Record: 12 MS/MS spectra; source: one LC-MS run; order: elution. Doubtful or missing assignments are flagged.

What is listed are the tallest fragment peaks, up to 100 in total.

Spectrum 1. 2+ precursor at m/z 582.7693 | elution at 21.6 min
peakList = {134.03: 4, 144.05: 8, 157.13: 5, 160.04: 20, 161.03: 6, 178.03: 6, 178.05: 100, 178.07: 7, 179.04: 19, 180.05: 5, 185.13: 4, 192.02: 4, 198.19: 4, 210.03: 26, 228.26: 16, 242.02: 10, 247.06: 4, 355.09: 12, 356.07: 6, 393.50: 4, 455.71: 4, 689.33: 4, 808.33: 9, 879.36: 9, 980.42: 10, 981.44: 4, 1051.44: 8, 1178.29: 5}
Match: IATAC[Carbamidomethyl]E[Carbamidomethyl]ESAR (confidence 0.20); IATAC[Carbamidomethyl]EE[Carbamidomethyl]SAR (confidence 0.20)
The peaks do not settle the modification site.
Interpreted peaks for the first candidate: 808.33 y6 | 879.36 y7 | 980.42 y8 | 185.13 b2 | 157.13 a2

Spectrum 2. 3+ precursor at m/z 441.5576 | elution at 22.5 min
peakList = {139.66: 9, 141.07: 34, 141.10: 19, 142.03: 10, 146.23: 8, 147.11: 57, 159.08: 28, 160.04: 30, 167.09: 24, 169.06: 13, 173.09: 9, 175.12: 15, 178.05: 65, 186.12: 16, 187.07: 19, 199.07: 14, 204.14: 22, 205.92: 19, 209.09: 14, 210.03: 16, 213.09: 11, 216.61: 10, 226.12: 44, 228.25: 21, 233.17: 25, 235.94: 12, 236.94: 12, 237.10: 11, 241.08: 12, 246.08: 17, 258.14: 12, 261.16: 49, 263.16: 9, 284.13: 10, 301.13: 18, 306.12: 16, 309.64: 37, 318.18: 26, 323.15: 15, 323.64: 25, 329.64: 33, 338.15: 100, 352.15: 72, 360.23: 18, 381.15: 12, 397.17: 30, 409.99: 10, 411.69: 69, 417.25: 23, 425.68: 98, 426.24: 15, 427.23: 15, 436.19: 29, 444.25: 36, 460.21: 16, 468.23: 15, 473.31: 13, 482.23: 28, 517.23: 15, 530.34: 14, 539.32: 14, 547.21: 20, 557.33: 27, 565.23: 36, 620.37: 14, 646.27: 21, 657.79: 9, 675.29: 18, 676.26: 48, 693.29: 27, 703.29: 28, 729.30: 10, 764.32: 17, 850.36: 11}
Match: GEHGQH[Carbamidomethyl]FIVNK (confidence 0.55); GEH[Carbamidomethyl]GQHFIVNK (confidence 0.15)
The peaks do not settle the modification site.
Interpreted peaks for the first candidate: 147.11 y1 | 261.16 y2 | 360.23 y3 | 473.31 y4 | 620.37 y5 | 187.07 b2 | 381.15 b4 | 703.29 b6 | 352.15 b6²⁺ | 850.36 b7 | 425.68 b7²⁺ | 482.23 b8²⁺ | 169.06 b2-H2O | 306.12 b3-H2O | 159.08 a2 | 323.15 internal-HGQ | 517.23 internal-HGQH[Carbamidomethyl]

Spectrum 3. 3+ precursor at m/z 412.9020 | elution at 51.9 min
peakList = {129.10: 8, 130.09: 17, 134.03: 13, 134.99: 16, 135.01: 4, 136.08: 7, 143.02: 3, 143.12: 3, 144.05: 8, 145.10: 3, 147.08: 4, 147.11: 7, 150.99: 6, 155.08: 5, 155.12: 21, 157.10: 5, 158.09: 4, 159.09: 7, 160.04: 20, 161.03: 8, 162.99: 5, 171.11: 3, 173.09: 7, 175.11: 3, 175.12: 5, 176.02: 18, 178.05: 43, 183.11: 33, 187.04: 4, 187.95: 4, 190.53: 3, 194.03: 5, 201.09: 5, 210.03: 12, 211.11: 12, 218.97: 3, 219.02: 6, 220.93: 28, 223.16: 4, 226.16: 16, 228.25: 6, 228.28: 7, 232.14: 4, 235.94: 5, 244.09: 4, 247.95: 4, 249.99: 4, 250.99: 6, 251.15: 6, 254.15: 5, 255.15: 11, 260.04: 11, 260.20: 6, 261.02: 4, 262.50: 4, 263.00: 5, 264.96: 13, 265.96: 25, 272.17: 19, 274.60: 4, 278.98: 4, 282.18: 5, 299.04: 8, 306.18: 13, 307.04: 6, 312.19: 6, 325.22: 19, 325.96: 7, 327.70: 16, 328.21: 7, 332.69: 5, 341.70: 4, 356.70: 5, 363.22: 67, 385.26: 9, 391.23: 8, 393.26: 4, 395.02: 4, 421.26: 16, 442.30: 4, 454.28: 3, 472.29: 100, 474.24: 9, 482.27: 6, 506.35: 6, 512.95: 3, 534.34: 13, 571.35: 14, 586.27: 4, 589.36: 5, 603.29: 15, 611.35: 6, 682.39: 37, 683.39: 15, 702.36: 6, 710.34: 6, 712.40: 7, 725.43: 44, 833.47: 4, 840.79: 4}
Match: HLGLLVENQGR as its M+1 isotope (confidence 0.70)
Interpreted peaks: 175.12 y1 | 232.14 y2 | 474.24 y4 | 603.29 y5 | 702.36 y6 | 251.15 b2 | 421.26 b4 | 534.34 b5 | 158.09 y1-NH3 | 586.27 y5-NH3 | 223.16 a2 | 393.26 a4 | 506.35 a5

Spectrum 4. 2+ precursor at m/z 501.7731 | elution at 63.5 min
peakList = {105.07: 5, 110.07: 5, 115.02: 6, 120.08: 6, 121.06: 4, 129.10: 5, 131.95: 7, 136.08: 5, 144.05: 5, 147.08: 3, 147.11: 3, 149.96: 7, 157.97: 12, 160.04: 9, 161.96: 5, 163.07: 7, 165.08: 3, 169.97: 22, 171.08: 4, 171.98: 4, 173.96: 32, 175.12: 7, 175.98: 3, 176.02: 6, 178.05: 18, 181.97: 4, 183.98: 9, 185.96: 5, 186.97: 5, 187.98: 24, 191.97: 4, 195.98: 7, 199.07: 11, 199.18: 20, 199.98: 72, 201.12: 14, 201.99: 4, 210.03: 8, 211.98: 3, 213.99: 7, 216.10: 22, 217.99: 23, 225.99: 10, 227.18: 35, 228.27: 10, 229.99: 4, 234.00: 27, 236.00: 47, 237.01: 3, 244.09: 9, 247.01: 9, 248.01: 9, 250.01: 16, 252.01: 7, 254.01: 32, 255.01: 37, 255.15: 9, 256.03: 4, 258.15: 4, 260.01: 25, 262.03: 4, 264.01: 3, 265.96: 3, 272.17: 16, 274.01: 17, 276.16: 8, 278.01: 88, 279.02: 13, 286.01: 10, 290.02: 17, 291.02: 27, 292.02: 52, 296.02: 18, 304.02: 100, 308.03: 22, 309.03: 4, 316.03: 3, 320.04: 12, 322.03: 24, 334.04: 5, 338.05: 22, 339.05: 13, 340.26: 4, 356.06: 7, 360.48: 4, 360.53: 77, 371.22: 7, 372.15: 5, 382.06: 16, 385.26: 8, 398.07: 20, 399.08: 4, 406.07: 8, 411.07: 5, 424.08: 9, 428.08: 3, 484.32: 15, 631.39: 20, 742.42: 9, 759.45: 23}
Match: [Carbamidomethyl]-GEQFVIPR (confidence 0.35)
Interpreted peaks: 175.12 y1 | 272.17 y2 | 385.26 y3 | 484.32 y4 | 631.39 y5 | 759.45 y6 | 244.09 b2 | 372.15 b3 | 255.15 y2-NH3 | 742.42 y6-NH3 | 216.10 a2 | 120.08 immonium F

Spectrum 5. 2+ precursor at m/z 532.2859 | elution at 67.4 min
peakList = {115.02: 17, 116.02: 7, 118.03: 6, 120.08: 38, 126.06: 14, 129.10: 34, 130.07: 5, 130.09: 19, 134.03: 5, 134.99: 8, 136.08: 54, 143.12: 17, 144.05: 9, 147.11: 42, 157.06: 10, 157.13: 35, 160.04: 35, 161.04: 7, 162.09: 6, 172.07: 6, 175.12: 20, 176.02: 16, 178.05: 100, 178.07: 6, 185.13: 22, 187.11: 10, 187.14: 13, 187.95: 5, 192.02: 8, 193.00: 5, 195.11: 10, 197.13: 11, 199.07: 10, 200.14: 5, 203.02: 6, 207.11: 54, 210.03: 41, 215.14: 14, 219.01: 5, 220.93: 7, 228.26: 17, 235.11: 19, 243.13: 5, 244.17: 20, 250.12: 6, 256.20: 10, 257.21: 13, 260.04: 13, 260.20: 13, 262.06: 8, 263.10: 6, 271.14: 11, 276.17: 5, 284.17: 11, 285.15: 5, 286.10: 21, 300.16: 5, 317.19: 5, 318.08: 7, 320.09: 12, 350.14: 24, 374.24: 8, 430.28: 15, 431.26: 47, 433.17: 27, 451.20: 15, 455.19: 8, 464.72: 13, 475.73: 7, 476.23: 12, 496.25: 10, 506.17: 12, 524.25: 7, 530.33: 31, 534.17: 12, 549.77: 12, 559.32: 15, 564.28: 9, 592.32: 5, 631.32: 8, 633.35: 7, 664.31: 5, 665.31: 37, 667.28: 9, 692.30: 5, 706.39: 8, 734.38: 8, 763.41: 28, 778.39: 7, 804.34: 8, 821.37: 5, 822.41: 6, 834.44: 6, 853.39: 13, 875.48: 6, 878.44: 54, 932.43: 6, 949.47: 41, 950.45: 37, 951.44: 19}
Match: IADGFELAAR as its M+1 isotope (confidence 0.99)
Theoretical neutral mass: 1061.5506 Da; Explained intensity: 18%
Interpreted peaks: 175.12 y1 | 317.19 y3 | 430.28 y4 | 559.32 y5 | 706.39 y6 | 763.41 y7 | 878.44 y8 | 949.47 y9 | 185.13 b2 | 300.16 b3 | 157.13 a2 | 120.08 immonium F

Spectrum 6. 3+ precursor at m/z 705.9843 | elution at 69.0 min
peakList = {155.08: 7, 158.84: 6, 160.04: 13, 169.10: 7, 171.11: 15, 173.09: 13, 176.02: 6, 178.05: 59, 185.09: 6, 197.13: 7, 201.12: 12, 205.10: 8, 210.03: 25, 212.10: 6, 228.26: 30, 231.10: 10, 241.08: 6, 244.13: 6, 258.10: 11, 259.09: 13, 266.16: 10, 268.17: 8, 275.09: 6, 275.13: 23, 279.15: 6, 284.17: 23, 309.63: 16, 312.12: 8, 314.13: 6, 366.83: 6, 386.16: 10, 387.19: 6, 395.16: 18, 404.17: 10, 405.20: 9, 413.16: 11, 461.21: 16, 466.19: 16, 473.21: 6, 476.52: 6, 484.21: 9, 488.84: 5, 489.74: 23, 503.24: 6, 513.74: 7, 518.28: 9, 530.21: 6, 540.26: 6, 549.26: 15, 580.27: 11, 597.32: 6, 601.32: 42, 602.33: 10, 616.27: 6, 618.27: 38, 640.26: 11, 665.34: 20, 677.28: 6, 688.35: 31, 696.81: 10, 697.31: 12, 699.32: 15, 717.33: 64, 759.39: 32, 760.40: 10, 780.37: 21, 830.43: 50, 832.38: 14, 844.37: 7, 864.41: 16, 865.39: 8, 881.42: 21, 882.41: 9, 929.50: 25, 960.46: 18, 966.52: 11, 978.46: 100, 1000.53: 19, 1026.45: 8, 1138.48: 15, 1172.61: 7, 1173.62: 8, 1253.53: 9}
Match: HHEVDVFGGC[Carbamidomethyl]PTDFSFHK (confidence 0.99)
Theoretical neutral mass: 2114.9269 Da; Explained intensity: 38%; Specificity: one end was not made by the enzyme
Interpreted peaks: 284.17 y2 | 518.28 y4 | 665.34 y5 | 780.37 y6 | 881.42 y7 | 978.46 y8 | 489.74 y8²⁺ | 275.13 b2 | 404.17 b3 | 503.24 b4 | 618.27 b5 | 309.63 b5²⁺ | 717.33 b6 | 864.41 b7 | 461.21 b8²⁺ | 1138.48 b10 | 266.16 y2-H2O | 960.46 y8-H2O | 386.16 b3-H2O | 699.32 b6-H2O | 314.13 internal-PTD

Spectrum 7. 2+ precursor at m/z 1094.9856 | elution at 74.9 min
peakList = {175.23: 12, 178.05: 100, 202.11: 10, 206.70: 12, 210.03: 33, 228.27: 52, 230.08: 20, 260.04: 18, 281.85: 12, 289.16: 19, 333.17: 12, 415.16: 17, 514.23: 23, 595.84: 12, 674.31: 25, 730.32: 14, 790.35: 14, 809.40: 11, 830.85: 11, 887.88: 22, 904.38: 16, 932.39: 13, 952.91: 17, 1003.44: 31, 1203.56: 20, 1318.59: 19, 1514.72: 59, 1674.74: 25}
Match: DNANVC[Carbamidomethyl]PVDSIVDDGNVDNR as its M+1 isotope (confidence 0.99)
Theoretical neutral mass: 2186.9498 Da; Explained intensity: 36%
Interpreted peaks: 289.16 y2 | 904.38 y8 | 1003.44 y9 | 1203.56 y11 | 1318.59 y12 | 1514.72 y14 | 1674.74 y15 | 230.08 b2 | 514.23 b5

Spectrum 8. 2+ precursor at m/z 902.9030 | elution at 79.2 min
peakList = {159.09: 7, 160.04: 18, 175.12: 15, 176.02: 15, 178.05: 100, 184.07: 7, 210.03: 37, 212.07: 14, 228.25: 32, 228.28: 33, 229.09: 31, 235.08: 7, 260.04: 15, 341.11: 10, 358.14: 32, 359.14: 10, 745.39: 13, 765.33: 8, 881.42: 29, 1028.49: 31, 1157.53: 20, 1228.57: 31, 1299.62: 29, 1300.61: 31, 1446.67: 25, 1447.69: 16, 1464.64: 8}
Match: NNEFAAEFSC[Carbamidomethyl]TSLSAR as its M+1 isotope (confidence 0.99)
Theoretical neutral mass: 1802.7894 Da; Explained intensity: 43%
Interpreted peaks: 175.12 y1 | 881.42 y8 | 1028.49 y9 | 1157.53 y10 | 1228.57 y11 | 1299.62 y12 | 1446.67 y13 | 229.09 b2 | 358.14 b3 | 212.07 b2-NH3 | 341.11 b3-NH3

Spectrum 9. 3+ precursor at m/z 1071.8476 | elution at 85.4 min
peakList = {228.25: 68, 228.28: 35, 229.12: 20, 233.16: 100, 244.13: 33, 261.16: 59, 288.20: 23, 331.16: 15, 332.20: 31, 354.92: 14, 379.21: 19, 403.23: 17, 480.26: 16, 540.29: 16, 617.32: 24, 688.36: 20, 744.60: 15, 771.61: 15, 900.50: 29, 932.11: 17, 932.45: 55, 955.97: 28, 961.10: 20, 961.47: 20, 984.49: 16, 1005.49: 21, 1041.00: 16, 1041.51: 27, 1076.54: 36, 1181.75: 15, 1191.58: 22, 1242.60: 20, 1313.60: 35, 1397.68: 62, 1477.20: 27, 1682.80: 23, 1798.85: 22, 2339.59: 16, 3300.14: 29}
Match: FIASPAGSTN[Deamidated]DAAVIDAC[Carbamidomethyl]DEHGIVLAHTGFR (confidence 0.60); FIASPAGSTNDAAVIDAC[Carbamidomethyl]DEHGIVLAHTGFR as its M+1 isotope (confidence 0.30)
Either deamidation, or the instrument picked a heavier isotope.
Interpreted peaks for the first candidate: 379.21 y3 | 480.26 y4 | 617.32 y5 | 688.36 y6 | 900.50 y8 | 1682.80 y15 | 955.97 y17²⁺ | 1005.49 y18²⁺ | 1041.00 y19²⁺ | 1076.54 y20²⁺ | 1191.58 y22²⁺ | 1477.20 y29²⁺ | 261.16 b2 | 332.20 b3 | 233.16 a2 | 229.12 internal-ID

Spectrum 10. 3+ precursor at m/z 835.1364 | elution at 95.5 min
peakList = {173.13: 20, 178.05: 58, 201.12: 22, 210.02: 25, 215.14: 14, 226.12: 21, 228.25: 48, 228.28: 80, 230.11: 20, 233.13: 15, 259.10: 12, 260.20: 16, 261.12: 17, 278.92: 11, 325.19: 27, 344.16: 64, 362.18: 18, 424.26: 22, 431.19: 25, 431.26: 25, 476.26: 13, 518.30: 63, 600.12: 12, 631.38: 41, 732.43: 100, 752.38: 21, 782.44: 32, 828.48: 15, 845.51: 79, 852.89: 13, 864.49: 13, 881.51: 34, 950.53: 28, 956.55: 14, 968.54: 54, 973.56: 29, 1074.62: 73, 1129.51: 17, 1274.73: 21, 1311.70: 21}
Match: ESLKPQVVSPYTVTQLTLSGNLK as its M+1 isotope (confidence 0.99)
Theoretical neutral mass: 2501.3741 Da; Explained intensity: 69%
Interpreted peaks: 260.20 y2 | 431.26 y4 | 518.30 y5 | 631.38 y6 | 732.43 y7 | 845.51 y8 | 973.56 y9 | 1074.62 y10 | 1274.73 y12 | 782.44 b7 | 881.51 b8 | 968.54 b9 | 828.48 y8-NH3 | 956.55 y9-NH3 | 864.49 b8-NH3 | 950.53 b9-H2O | 476.26 b9-NH3²⁺ | 1311.70 b12-H2O | 173.13 internal-SL-CO | 201.12 internal-SL | 215.14 internal-LT | 226.12 internal-PQ | 230.11 internal-TQ | 233.13 internal-PY-CO | 259.10 internal-SGN | 261.12 internal-PY | 325.19 internal-PQV | 424.26 internal-PQVV

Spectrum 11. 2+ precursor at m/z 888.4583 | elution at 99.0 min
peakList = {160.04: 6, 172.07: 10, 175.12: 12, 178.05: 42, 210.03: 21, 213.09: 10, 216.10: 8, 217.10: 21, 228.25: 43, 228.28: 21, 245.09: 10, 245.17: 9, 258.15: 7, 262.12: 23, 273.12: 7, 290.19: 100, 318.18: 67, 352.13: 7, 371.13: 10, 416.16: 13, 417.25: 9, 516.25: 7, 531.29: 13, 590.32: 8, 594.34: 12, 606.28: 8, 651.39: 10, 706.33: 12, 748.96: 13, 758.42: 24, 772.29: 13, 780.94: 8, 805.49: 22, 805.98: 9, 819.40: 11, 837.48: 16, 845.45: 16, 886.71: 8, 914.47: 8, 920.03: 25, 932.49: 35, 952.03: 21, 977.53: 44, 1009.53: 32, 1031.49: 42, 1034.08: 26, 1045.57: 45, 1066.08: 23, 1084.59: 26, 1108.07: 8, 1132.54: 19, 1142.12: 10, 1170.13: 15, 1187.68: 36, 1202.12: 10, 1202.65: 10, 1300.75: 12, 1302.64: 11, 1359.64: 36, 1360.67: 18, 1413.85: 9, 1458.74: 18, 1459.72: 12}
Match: [Carbamidomethyl]-IFVGGLTPDITDDDIK (confidence 0.65)
Interpreted peaks: 706.33 y6 | 819.40 y7 | 1031.49 y9 | 516.25 y9²⁺ | 1132.54 y10 | 1302.64 y12 | 1458.74 y14 | 318.18 b2 | 417.25 b3 | 531.29 b5 | 290.19 a2

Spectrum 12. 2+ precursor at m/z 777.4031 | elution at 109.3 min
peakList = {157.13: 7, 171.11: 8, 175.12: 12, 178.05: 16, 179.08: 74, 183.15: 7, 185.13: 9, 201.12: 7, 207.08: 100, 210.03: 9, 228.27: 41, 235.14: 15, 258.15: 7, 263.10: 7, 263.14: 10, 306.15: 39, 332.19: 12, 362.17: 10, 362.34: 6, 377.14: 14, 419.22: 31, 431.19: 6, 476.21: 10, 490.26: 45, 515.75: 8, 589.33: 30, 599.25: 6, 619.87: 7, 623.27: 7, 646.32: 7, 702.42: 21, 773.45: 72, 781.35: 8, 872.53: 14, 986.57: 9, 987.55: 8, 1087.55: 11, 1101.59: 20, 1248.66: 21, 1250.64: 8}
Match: [Carbamyl]-YVFDNVALVASGQK (confidence 0.85)
Theoretical neutral mass: 1552.7886 Da; Explained intensity: 75%
Interpreted peaks: 332.19 y3 | 419.22 y4 | 490.26 y5 | 589.33 y6 | 702.42 y7 | 773.45 y8 | 872.53 y9 | 986.57 y10 | 1101.59 y11 | 1248.66 y12 | 207.08 b1 | 306.15 b2 | 781.35 b6 | 258.15 y2-NH3 | 179.08 a1 | 157.13 internal-AL-CO | 171.11 internal-VA | 185.13 internal-AL | 263.10 internal-FD | 362.17 internal-VFD | 377.14 internal-FDN | 476.21 internal-VFDN

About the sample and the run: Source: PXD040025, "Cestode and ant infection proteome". The sample was prepared from Temnothorax nylanderi. Enzymatic digestion was performed using trypsin. The measurements used Q Exactive HF as the mass spectrometer and HCD for fragmentation.